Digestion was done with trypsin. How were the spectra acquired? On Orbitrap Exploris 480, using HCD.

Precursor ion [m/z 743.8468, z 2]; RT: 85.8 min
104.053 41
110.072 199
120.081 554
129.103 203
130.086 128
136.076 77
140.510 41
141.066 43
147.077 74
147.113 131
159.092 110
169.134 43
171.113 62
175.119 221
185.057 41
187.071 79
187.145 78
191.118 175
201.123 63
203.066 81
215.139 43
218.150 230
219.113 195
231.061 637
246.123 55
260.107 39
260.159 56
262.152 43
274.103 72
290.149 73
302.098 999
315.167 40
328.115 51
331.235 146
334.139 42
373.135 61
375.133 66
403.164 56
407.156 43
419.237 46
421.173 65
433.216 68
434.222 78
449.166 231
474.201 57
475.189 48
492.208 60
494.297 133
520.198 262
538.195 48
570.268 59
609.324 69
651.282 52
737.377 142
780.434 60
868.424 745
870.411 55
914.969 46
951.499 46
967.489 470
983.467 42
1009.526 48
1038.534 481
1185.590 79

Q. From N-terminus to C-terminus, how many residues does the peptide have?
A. 13 amino acid residues.

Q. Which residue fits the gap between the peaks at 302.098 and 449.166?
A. The gap is 147.068, which matches phenylalanine (F), residue mass 147.068.

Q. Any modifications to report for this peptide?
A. No, none to report.

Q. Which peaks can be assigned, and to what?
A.
147.11: y1 +K
218.15: y2 +A
331.24: y3 +L
494.30: y4 +Y
609.32: y5 +D
737.38: y6 +Q
868.42: y7 +M
967.49: y8 +V
1038.53: y9 +A
1185.59: y10 +F
231.06: b2 +DD
302.10: b3 +A
449.17: b4 +F
520.20: b5 +A
129.10: y1-H2O
130.09: y1-NH3
201.12: y2-NH3
203.07: a2
274.10: a3
421.17: a4
492.21: a5
171.11: internal-AV
187.07: internal-DA
191.12: internal-AF-CO
219.11: internal-AF
260.11: internal-MQ
290.15: internal-AFA
334.14: internal-DAF
375.13: internal-MQD
407.16: internal-QDY
474.20: internal-VMQD
538.20: internal-MQDY
104.05: Imm-M
120.08: Imm-F
136.08: Imm-Y

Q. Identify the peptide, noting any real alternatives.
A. DDAFAVMQDYLAK
How sure: confident

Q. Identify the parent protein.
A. Monosaccharide ABC transporter substrate-binding protein, CUT2 family (Pden_4771, A1BBD8), residues 200 to 212.

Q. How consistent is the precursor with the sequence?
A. From the calculated m/z, 743.8478, an error of -1.3 ppm follows.

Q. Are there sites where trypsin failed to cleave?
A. It has none.

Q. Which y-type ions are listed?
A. y1, y2, y3, y4, y5, y6, y7, y8, y9 and y10.